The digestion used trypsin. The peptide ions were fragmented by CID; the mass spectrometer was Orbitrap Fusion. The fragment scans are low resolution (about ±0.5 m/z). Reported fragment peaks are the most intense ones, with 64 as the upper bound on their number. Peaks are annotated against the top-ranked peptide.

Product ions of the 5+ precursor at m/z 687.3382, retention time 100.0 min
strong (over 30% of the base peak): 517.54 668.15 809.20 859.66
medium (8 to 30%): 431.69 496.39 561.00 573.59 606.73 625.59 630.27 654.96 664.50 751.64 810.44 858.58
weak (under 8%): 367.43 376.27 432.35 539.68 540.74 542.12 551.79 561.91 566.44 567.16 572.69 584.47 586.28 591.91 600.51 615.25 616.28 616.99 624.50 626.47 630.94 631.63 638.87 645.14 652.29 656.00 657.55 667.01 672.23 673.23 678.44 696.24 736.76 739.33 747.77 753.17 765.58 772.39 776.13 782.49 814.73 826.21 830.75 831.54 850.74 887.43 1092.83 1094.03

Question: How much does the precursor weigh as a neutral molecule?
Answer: Computed: 3431.655 Da. Method: (m/z − 1.00728) × 5.

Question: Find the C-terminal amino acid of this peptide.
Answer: It is lysine (K).

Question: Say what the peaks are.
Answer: 376.27 = y1+, 431.69 = y3++, 496.39 = y4++, 561.00 = y5++, 625.59 = y6++, 859.66 = y10++, 573.59 = y10+++, 606.73 = y11+++, 517.54 = b5++, 630.27 = b7++, 751.64 = b9++, 809.20 = b10++, 858.58 = b11++, 668.15 = precursor-H3PO4^5

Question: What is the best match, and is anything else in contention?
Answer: (tmt)-ESDDK(tmt)PEIEDVGS(ph)DEEEEEK(tmt)K(tmt)
Est. probability: 0.99

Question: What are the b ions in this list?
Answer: b5, b7, b9, b10 and b11.